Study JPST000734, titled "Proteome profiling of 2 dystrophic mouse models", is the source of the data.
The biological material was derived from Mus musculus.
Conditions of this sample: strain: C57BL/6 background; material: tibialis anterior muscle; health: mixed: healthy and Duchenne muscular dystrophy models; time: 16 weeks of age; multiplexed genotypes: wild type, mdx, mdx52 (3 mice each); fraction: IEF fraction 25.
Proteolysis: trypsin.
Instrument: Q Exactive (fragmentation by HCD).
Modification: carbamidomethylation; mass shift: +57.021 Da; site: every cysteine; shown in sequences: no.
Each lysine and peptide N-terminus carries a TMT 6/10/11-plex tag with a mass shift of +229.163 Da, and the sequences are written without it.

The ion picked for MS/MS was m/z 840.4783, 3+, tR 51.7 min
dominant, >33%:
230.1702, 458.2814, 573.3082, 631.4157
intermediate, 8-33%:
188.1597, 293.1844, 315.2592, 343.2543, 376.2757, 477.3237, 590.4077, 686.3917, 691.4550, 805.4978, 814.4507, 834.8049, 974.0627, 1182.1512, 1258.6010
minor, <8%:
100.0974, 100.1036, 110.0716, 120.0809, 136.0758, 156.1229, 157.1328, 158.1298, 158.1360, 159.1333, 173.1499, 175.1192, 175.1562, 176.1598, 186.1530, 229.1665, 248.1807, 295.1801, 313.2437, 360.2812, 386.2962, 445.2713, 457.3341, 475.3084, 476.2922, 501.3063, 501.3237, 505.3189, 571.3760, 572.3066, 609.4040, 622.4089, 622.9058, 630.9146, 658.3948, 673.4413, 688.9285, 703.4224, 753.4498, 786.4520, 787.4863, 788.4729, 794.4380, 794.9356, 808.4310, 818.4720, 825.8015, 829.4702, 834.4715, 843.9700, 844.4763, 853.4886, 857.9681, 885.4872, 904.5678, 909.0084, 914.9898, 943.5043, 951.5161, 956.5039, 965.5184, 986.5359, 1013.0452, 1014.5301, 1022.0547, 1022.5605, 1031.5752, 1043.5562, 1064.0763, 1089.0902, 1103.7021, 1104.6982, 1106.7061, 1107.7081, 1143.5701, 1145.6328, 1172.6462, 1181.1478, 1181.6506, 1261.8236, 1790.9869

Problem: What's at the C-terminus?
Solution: It is lysine (K).

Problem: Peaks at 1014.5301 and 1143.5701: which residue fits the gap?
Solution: The separation is 129.0400, consistent with glutamate (E) at residue mass 129.0426.

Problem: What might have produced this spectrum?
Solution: LDDLQAEEDKVNTLTK
ID confidence: near certain
Alternative assignments: -

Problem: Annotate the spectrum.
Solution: 376.2757 is y1, 477.3237 is y2, 590.4077 is y3, 691.4550 is y4, 805.4978 is y5, 904.5678 is y6, 1261.8236 is y7, 631.4157 is y7++, 688.9285 is y8++, 753.4498 is y9++, 853.4886 is y11++, 974.0627 is y13++, 1031.5752 is y14++, 1089.0902 is y15++, 343.2543 is b1, 458.2814 is b2, 573.3082 is b3, 686.3917 is b4, 814.4507 is b5, 885.4872 is b6, 1014.5301 is b7, 1143.5701 is b8, 1258.6010 is b9, 808.4310 is b10++, 857.9681 is b11++, 914.9898 is b12++, 965.5184 is b13++, 1022.0547 is b14++, 673.4413 is y4-H2O, 787.4863 is y5-H2O, 788.4729 is y5-NH3, 622.4089 is y7-H2O++, 622.9058 is y7-NH3++, 909.0084 is y12-NH3++, 1022.5605 is y14-H2O++, 956.5039 is b13-H2O++, 1013.0452 is b14-H2O++, 315.2592 is a1, 658.3948 is a4, 786.4520 is a5, 986.5359 is a7, 834.4715 is precursor-H2O+++, 834.8049 is precursor-NH3+++, 457.3341 is internal KV, 571.3760 is internal KVN, 230.1702 is whole tag

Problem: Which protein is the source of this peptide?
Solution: Myosin-2 (Myh2, G3UW82), residues 1014 to 1029 (shared; other genes: 5).

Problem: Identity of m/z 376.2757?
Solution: The peak at m/z 376.2757 belongs to y1, i.e. the last residue (K), charge 1+.

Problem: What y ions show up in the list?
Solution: y1, y2, y3, y4, y5, y6, y7, y8, y9, y11, y13, y14 and y15.

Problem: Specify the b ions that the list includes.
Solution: b1, b2, b3, b4, b5, b6, b7, b8, b9, b10, b11, b12, b13 and b14.